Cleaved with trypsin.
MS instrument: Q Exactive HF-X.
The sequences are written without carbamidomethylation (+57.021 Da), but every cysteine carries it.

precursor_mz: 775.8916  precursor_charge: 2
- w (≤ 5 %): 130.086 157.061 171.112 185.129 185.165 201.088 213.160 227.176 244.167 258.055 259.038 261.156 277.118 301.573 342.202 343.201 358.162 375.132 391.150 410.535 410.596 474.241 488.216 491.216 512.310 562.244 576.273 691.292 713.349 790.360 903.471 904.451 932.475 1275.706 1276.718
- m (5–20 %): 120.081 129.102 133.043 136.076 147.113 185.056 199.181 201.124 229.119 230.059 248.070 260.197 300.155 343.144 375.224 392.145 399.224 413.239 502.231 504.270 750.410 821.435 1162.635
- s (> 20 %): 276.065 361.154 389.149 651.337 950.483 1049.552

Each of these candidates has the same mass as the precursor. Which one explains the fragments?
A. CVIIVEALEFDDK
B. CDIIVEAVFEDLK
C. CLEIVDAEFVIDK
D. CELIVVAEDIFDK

CDIIVEAVFEDLK, listed as B.

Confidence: very strong, 99%
Fragment ions: 276.065 (b2) | 389.149 (b3) | 1049.552 (y9) | 361.154 (a3) | 950.483 (y8) | 651.337 (y5) | 1162.635 (y10) | 821.435 (y7) | 260.197 (y2) | 120.081 (imm F) | 392.145 (FED internal) | 413.239 (IVEA internal) | 750.410 (y6) | 300.155 (VEA internal) | 504.270 (y4) | 133.043 (a1) | 375.224 (y3) | 248.070 (a2) | 229.119 (DI internal) | 399.224 (VEAV internal) | 147.113 (y1) | 201.124 (DI-CO internal) | 502.231 (b4) | 199.181 (II-CO internal) | 129.102 (y1-H2O) | 474.241 (a4) | 358.162 (EDL internal) | 932.475 (y8-H2O) | 342.202 (DII internal) | 227.176 (II internal) | 185.165 (IV-CO internal) | 213.160 (IV internal) | 258.055 (b2-H2O) | 491.216 (VFED internal) | 277.118 (FE internal) | 201.088 (EA internal) | 171.112 (AV internal) | 130.086 (y1-NH3)